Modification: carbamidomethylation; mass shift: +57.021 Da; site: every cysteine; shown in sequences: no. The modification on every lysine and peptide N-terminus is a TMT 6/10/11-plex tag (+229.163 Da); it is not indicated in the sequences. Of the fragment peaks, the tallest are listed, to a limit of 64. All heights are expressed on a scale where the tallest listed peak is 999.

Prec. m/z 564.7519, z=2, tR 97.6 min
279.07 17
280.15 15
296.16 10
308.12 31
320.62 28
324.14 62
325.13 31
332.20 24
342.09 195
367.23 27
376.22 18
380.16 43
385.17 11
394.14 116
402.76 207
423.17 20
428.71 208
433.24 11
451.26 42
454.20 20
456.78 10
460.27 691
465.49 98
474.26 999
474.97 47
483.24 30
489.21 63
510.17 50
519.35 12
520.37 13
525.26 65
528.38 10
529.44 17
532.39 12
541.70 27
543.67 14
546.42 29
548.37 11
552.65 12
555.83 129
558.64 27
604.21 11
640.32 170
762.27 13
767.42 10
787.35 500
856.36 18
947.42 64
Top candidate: HSADFCY
Assignment confidence: confident
Modified residues: only the fixed ones; Formula: C47[13C]4H70N11[15N]O15S; Monoisotopic mass: 1127.4909 Da; Precursor error: -1.5 ppm; Share of listed intensity explained: 59%; Backbone bonds with an ion: 6 of 6; Peptide ends: one end was not made by the enzyme
Annotation:
  320.62 b4^2+
  324.14 y2-H2O
  342.09 y2
  367.23 b1
  394.14 b5^2+
  454.20 b2
  465.49 b6-H2O^2+
  474.26 b6^2+
  489.21 y3
  525.26 b3
  555.83 p-H2O^2+
  640.32 b4
  787.35 b5
  947.42 b6

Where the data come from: Sample species: Rattus norvegicus. Sample details: strain: Han Wistar (RjHan:WI); time: 12 weeks on diet; diet: CDAA and CSAA animals mixed in one TMT plex. For digestion, trypsin was used. The instrument in this experiment was Orbitrap Fusion Lumos; ions were fragmented by CID. Fragment m/z values are accurate only to about 0.5.